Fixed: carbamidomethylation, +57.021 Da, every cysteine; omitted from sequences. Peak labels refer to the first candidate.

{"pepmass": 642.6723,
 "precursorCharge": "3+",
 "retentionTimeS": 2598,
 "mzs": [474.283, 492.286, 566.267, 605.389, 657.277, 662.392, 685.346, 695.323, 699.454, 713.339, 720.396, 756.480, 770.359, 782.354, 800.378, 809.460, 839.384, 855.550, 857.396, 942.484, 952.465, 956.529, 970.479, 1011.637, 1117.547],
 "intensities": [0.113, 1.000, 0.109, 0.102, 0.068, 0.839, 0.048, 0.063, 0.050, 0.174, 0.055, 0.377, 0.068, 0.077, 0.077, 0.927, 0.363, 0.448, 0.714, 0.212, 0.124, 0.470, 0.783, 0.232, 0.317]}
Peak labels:
y4+	492.286
y6+	662.392
y7+	809.460
y8+	956.529
b5+	566.267
b6+	713.339
b7+	800.378
b8+	857.396
b9+	970.479
b10+	1117.547
b6-H2O+	695.323
b7-H2O+	782.354
b8-H2O+	839.384
b9-H2O+	952.465
a6+	685.346
a9+	942.484
Match: TVHNNFSGLFFGLPFTK 99%
Mods: none; Elemental formula: C93H132N22O23; Monoisotopic mass: 1924.9836 Da; Intensity explained: 81%; Bonds covered: 8 of 16; Precursor neutral mass: 1924.995 Da

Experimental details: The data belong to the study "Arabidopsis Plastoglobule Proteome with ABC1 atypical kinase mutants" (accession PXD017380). The sample was prepared from Arabidopsis thaliana. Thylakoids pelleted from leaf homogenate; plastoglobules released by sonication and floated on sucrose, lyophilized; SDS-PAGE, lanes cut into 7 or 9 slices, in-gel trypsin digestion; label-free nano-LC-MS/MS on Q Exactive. Conditions of this sample: strain: Col-0; time: 2.5 weeks growth; medium: soil, 16 hour photoperiod. Proteolysis was carried out with trypsin. The measurements were made on Q Exactive.